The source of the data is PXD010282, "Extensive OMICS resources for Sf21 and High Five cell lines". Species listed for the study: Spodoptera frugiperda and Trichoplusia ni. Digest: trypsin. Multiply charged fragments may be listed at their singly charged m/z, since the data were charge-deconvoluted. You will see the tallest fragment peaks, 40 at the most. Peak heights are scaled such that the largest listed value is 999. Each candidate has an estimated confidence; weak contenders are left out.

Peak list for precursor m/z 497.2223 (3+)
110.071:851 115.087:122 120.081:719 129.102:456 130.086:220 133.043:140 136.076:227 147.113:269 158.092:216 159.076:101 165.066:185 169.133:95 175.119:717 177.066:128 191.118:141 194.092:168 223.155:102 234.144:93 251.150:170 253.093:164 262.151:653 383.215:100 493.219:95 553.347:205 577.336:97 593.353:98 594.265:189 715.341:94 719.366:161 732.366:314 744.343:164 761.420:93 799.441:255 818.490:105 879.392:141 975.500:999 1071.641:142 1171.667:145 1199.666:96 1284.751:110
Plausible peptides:
  HEQLEC[+57.0215]VTC[+57.0215]ASR, probability 90%
PTMs: carbamidomethylation on C6 and carbamidomethylation on C9
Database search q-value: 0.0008
Explained peaks: 110.071 -> Imm-H; 133.043 -> Imm-C(cam); 158.092 -> y1-NH3; 175.119 -> y1; 262.151 -> y2; 493.219 -> y4; 594.265 -> y5